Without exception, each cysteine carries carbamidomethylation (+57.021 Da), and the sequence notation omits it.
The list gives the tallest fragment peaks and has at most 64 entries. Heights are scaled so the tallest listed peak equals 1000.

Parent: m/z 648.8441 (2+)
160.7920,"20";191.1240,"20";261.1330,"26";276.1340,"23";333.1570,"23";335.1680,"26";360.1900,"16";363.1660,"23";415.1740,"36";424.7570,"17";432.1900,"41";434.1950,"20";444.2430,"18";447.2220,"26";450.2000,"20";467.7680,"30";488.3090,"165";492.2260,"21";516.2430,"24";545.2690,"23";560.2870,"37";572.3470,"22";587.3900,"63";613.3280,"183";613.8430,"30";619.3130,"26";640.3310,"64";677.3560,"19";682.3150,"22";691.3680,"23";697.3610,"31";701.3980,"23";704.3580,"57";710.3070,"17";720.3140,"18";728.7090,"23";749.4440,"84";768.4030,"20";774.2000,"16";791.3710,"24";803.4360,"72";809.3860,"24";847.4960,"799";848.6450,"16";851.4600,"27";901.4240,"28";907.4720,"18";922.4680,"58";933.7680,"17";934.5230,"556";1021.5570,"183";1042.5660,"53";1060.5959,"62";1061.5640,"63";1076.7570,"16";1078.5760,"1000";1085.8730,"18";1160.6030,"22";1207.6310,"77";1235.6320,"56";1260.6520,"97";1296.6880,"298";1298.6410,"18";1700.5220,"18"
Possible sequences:
* AFGSSPYVIVEK	99%
Modifications: none; Chemical formula: C61H93N13O18; Precursor error: -1.9 ppm; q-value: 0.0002; Neutral mass: 1295.674 Da
Interpreted peaks:
mz,ion
276.1340,b3
360.1900,internal PYV
363.1660,b4
432.1900,b5-H2O
447.2220,internal SPYV
450.2000,b5
467.7680,y8 2+
488.3090,y4
572.3470,internal PYVIV
613.3280,y11 2+
640.3310,prec-NH3 2+
710.3070,b7
791.3710,b8-H2O
809.3860,b8
847.4960,y7
922.4680,b9
934.5230,y8
1021.5570,y9
1061.5640,y10-NH3
1078.5760,y10
1207.6310,y11-H2O
1296.6880,prec

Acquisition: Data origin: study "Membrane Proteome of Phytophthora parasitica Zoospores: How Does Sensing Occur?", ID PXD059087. Species: Phytophthora nicotianae. Recorded for this sample: material: zoospore cell body membrane fraction; time: zoospore stage; medium: V8 liquid medium, then 2% water agar for 7 days, zoospores released in water; extract: membrane-enriched (Mem-PER), SDS-PAGE gel band in-gel tryptic digest. The enzyme used for digestion was trypsin. Instrument for these spectra: timsTOF Pro.